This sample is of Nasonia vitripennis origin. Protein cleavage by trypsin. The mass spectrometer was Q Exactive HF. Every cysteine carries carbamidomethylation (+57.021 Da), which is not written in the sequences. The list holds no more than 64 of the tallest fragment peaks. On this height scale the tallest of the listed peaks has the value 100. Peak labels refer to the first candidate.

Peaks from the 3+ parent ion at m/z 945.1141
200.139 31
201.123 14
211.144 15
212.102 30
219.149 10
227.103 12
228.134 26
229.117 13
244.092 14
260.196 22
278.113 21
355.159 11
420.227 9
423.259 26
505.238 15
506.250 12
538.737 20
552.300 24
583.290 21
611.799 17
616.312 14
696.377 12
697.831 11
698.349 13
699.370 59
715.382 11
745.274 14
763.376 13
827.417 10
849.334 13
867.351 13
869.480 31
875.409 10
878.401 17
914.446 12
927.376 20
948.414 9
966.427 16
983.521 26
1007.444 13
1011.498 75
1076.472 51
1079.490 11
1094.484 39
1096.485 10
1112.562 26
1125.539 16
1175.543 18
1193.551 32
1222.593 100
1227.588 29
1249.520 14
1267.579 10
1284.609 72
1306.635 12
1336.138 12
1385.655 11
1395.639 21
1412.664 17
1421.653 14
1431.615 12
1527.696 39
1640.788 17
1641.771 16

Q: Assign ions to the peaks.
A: a2 at 200.14, int(LD-CO) at 201.12, b2 at 228.13, int(LD) at 229.12, int(DQ) at 244.09, y2 at 260.20, y3 at 423.26, b9-H2O++ at 538.74, y4 at 552.30, b5 at 616.31, y12-H2O++ at 697.83, y5 at 699.37, b6 at 763.38, y7 at 869.48, b7 at 878.40, y8 at 983.52, b8 at 1007.44, b9-H2O at 1076.47, b9 at 1094.48, y9 at 1112.56, b10-H2O at 1175.54, b10 at 1193.55, y10 at 1227.59, y11-NH3 at 1267.58, y11 at 1284.61, b11 at 1306.64, y12-NH3 at 1395.64, y12 at 1412.66, b12 at 1421.65, y13 at 1527.70, y14 at 1640.79

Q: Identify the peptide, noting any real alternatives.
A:
#1 NIKMEFDESVLDQGDENGIFEYIK (99%)

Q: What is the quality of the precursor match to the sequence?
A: The error is +1.4 ppm relative to the theoretical m/z of 945.1127.

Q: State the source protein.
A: Apolipophorins (100120378, A0A7M7G5E8), residues 1714 to 1737.

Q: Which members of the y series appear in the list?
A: y2, y3, y4, y5, y7, y8, y9, y10, y11, y12, y13 and y14.

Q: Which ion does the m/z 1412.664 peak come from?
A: m/z 1412.664 is labelled y12, which refers to the last 12 residues (QGDENGIFEYIK), charge 1+.